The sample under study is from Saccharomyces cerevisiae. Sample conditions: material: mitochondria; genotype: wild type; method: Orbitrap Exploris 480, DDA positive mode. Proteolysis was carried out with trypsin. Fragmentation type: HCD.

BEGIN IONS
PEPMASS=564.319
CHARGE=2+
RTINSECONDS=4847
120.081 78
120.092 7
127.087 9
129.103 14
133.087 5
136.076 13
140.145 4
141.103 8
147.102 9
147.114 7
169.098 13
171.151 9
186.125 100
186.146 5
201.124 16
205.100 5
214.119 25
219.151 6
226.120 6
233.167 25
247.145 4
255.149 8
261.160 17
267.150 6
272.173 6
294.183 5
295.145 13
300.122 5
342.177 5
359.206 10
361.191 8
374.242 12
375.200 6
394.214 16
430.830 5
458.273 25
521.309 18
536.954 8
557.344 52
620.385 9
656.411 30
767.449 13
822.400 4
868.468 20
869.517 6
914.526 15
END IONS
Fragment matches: [(147.11, "y1"), (261.16, "y2"), (374.24, "y3"), (521.31, "y4"), (620.39, "y5"), (767.45, "y6"), (914.53, "y7"), (214.12, "b2"), (361.19, "b3"), (129.10, "y1-H2O"), (186.13, "a2"), (219.15, "internal VF-CO"), (247.15, "internal VF"), (267.15, "internal FF-CO"), (295.15, "internal FF"), (394.21, "internal VFF"), (120.08, "Imm-F")]
What it could be:
- NVFFVFLNK (99%)
Modified residues: none | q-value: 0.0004 | Source protein: Branched-chain-amino-acid aminotransferase, mitochondrial (BAT1, P38891) | Location: 259-267